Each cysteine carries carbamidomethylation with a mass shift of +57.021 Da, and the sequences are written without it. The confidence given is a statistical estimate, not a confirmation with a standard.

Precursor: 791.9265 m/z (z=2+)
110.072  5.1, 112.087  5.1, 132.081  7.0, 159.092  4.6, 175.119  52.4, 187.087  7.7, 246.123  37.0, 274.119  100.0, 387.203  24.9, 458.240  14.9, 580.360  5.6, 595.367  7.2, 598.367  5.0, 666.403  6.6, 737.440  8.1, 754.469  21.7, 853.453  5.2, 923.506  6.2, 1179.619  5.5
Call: SWLAANADAAPALRR
Confidence: probable
Close rivals: n/a
Modifications: none
Chemical formula: C69H111N23O20
Monoisotopic mass: 1581.8376 Da
Error: +0.6 ppm
Matched intensity: 89%
Cleavages seen: 5 of 14
Measured neutral mass: 1581.838 Da
Residues whose order the peaks leave open: S1-W2, A5-D8, A9-R14
Ions assigned:
- b2, 274.119
- y1, 175.119
- a2, 246.123
- b3, 387.203
- y7, 754.469
- b4, 458.240
- y7-NH3, 737.440
- y5-NH3, 595.367
- y6-NH3, 666.403
- y9-NH3, 923.506
- y12-NH3, 1179.619
- imm(R-NH3), 112.087
- imm(W), 159.092

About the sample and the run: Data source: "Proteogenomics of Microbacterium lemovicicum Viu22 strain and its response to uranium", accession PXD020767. The sample was obtained from Microbacterium sp. LEw-1055. Experimental condition: strain: Viu22. Protein digestion was performed with trypsin. These spectra were measured on Q Exactive HF.